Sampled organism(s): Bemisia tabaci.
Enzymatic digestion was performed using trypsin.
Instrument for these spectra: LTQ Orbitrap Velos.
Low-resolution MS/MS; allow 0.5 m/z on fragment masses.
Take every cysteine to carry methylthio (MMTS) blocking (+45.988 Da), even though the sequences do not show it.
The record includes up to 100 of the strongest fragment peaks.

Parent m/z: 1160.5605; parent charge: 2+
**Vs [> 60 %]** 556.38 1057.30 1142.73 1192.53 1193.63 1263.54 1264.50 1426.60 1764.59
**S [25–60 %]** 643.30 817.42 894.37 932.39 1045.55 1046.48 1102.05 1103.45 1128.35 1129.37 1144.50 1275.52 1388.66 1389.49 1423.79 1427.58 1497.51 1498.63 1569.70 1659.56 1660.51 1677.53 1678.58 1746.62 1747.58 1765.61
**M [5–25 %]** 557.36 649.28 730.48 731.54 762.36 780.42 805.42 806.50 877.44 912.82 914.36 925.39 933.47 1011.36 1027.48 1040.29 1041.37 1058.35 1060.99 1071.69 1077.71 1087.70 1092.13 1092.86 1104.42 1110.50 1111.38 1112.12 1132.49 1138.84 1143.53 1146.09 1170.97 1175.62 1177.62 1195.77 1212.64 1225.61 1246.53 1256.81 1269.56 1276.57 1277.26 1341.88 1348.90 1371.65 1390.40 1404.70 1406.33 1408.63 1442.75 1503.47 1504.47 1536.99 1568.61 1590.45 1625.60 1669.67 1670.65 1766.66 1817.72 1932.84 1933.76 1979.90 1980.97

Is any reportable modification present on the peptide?
No, there is none to report.

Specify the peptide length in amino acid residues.
The peptide is 21 residues long.

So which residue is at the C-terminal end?
The residue is lysine (K).

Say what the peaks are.
mz,ion
556.38,y5
643.30,y6
730.48,y7
817.42,y8
932.39,y9
1045.55,y10
1192.53,y11
1263.54,y12
1426.60,y13
1497.51,y14
1568.61,y15
1669.67,y16
1979.90,y18
1103.45,y20(2+)
894.37,b8
1057.30,b9
1128.35,b10
1275.52,b11
1388.66,b12
1503.47,b13
1590.45,b14
1677.53,b15
1764.59,b16
1932.84,b18
914.36,y9-H2O
1027.48,y10-H2O
1246.53,y12-NH3
1408.63,y13-H2O
1040.29,b9-NH3
1110.50,b10-H2O
1111.38,b10-NH3
1659.56,b15-H2O
1746.62,b16-H2O
557.36,y5 13C
731.54,y7 13C
933.47,y9 13C
1046.48,y10 13C
1058.35,b9 13C
1129.37,b10 13C
1193.63,y11 13C
1264.50,y12 13C
1276.57,b11 13C
1389.49,b12 13C
1427.58,y13 13C
1498.63,y14 13C
1504.47,b13 13C
1678.58,b15 13C
1747.58,b16-H2O 13C
1765.61,b16 13C
1933.76,b18 13C
1980.97,y18 13C

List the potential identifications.
NPEYFTAAYAFIDSSSPAQLK [very high]

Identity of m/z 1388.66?
The ion observed at m/z 1388.66 is b12. It represents the first 12 residues (NPEYFTAAYAFI), charge 1+.